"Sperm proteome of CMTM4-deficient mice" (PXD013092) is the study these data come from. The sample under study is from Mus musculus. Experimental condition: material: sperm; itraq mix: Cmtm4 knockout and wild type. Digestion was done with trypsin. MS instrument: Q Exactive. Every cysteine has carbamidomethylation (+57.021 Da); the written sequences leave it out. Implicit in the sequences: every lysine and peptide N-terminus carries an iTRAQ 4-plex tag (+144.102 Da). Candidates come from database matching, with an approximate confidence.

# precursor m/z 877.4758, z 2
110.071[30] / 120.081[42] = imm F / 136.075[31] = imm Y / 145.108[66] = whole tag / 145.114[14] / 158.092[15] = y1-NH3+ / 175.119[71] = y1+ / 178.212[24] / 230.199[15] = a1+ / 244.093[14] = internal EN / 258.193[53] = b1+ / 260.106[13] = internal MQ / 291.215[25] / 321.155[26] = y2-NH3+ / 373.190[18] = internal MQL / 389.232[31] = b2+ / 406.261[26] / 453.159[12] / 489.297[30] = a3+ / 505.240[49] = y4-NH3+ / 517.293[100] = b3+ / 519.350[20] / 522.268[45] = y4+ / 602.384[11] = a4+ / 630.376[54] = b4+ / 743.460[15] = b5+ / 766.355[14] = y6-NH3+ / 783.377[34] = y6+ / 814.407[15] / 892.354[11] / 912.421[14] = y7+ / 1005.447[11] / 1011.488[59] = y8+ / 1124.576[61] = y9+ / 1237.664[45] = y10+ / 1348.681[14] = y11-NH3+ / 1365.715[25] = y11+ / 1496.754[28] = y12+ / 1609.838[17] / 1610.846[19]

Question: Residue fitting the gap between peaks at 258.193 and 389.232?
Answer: Observed 131.039, residue mass 131.040, matched to methionine (M).

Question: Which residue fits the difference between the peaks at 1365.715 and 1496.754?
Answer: The gap amounts to 131.039; the matching residue is methionine (M) at residue mass 131.040.

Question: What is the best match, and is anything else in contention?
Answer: LMQLIVENFPSYR
Confidence: 0.99

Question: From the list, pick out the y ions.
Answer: y1, y4, y6, y7, y8, y9, y10, y11 and y12.

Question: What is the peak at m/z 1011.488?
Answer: What appears at m/z 1011.488 is y8+, namely the last 8 residues (VENFPSYR), charge 1+.

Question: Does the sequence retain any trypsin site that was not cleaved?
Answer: None were missed.